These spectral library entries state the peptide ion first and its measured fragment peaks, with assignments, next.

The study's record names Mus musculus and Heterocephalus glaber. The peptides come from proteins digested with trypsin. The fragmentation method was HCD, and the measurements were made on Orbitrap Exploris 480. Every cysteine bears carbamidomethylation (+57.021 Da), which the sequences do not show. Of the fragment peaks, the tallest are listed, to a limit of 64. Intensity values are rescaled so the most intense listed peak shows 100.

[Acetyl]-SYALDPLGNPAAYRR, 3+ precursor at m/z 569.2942
129.102; 1
136.076; 32 [immonium Y]
136.089; 1
157.134; 1
175.119; 4 [y1+]
183.149; 4 [int. PL-CO]
207.113; 2 [int. YA-CO]
211.144; 2 [int. PL]
219.113; 3
227.933; 5
227.965; 1
235.109; 2 [int. YA]
242.077; 2
267.116; 2
275.103; 20 [b2-H2O+]
293.114; 13 [b2+]
364.151; 13 [b3+]
367.210; 2 [y6++]
372.207; 1
382.209; 2 [int. PLGN]
415.718; 1 [y7-NH3++]
452.742; 5 [y8++]
477.242; 1
509.284; 4 [y9++]
514.275; 1
548.803; 3
549.298; 7 [y10-NH3++]
557.810; 100 [y10++]
558.199; 1
559.302; 1 [int. PAAYR]
606.816; 2 [y11-NH3++]
615.324; 14 [y11++]
671.866; 11 [y12++]
707.385; 8 [y13++]
716.388; 5 [y6-NH3+]
729.387; 2
730.366; 1
733.413; 4 [y6+]
771.355; 1
840.396; 2
841.390; 3
842.396; 5
847.460; 1 [y7+]
887.450; 4 [y8-NH3+]
904.482; 3 [y8+]
925.509; 4
940.502; 2
958.511; 2
973.433; 1
1000.531; 2 [y9-NH3+]
1017.556; 1 [y9+]
Probability correct: 99%

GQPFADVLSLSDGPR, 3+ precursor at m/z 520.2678
120.081; 10 [immonium F]
124.040; 6
129.066; 18
129.102; 10
129.113; 5 [immonium R]
141.066; 7
152.035; 7
169.061; 34 [b2-NH3+]
173.129; 22
186.087; 39 [b2+]
200.928; 5
217.134; 38 [int. PF-CO]
227.950; 73
245.129; 23 [int. PF]
255.145; 5 [a3+]
293.622; 5
298.527; 5
312.163; 9 [y3-NH3+]
316.165; 20 [int. PFA]
329.194; 100 [y3+]
334.137; 5 [int. FAD]
431.192; 67 [int. PFAD]
444.220; 21 [y4+]
451.229; 7
452.230; 8
502.268; 15
530.261; 32 [int. PFADV]
531.254; 79 [y5+]
626.336; 7
627.328; 10
643.343; 31 [int. PFADVL]
644.341; 54 [y6+]
651.344; 14
652.349; 22
668.368; 11
669.375; 21
687.360; 9 [y13++]
688.374; 7
713.363; 9 [y7-H2O+]
715.345; 10 [b7+]
730.411; 8
731.369; 95 [y7+]
739.396; 6
756.425; 13
757.428; 16
844.454; 28 [y8+]
943.520; 15 [y9+]
1058.548; 14 [y10+]
1129.588; 32 [y11+]
1276.641; 15
Probability correct: 99%

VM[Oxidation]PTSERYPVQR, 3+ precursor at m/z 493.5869
155.118; 3
166.087; 44
175.120; 7 [y1+]
176.838; 2
198.255; 2
227.935; 24
227.967; 4
230.085; 5
242.711; 2
247.112; 4 [b2+]
409.735; 3 [y6++]
439.566; 3
472.258; 6 [prec-CH4SO+++]
474.262; 2 [y7++]
499.300; 3 [y4+]
517.770; 4 [y8++]
568.296; 9 [y9++]
594.810; 2
607.819; 7 [y10-H2O++]
608.317; 8 [y10-NH3++]
616.825; 100 [y10++]
658.844; 4
662.362; 3 [y5+]
1058.524; 4
1529.556; 3
Probability correct: 99%